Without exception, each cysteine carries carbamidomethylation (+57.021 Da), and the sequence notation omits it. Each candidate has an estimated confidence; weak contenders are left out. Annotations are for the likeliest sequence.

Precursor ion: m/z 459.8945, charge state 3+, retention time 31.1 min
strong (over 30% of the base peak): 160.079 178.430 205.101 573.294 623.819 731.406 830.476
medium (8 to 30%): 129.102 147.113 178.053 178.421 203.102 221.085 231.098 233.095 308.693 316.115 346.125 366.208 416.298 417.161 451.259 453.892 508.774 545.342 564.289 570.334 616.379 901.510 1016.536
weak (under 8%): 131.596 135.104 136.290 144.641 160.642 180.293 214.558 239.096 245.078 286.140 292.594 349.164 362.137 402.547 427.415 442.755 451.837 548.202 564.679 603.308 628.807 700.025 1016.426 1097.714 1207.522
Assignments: 147.11 is y1 | 416.30 is y3 | 545.34 is y4 | 616.38 is y5 | 308.69 is y5++ | 731.41 is y6 | 366.21 is y6++ | 830.48 is y7 | 901.51 is y8 | 451.26 is y8++ | 1016.54 is y9 | 508.77 is y9++ | 573.29 is y10++ | 623.82 is y11++ | 233.10 is b2 | 362.14 is b3 | 548.20 is b5 | 129.10 is y1-H2O | 564.29 is y10-H2O++ | 205.10 is a2 | 453.89 is parent-H2O+++ | 203.10 is TE-CO internal | 231.10 is TE internal | 245.08 is ED internal | 286.14 is DAV internal | 316.12 is EDA internal | 346.13 is TED internal | 417.16 is TEDA internal
Candidates:
#1 MTEDAVDAERLK | 99%
Calculated mass: 1376.6606 Da
Mass error: +0.8 ppm
Share of listed intensity explained: 70%
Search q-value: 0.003
Protein: Complement C3 (C3, P01024)
Residues: 990-1001
Organism: Homo sapiens
Measured neutral mass: 1376.662 Da
Cleavage: one end was not made by the enzyme

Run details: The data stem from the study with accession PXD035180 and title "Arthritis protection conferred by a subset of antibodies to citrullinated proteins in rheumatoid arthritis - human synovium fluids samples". Sample origin: Homo sapiens. The sample: material: synovial fluid, immunoprecipitated; clinical group: rheumatoid arthritis. Cleaved with trypsin. Fragmentation: HCD; instrument: Orbitrap Fusion Lumos.